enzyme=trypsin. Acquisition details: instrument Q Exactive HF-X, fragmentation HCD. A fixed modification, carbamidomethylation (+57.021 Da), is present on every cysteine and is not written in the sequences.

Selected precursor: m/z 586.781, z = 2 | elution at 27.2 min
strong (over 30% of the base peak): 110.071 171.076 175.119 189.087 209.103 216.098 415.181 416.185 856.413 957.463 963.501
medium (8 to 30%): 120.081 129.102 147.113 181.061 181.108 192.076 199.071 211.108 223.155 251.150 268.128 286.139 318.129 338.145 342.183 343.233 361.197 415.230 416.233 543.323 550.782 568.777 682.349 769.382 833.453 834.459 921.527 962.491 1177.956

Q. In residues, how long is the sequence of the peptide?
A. 11 residues long.

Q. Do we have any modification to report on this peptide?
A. Nope.

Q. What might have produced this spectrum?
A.
* SQTSSSSFSVR (near certain, 99%)

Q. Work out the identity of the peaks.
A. 957.463: y9 | 216.098: b2 | 175.119: y1 | 856.413: y8 | 769.382: y7 | 682.349: y6 | 199.071: b2-NH3 | 120.081: immonium F

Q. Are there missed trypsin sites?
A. No, none.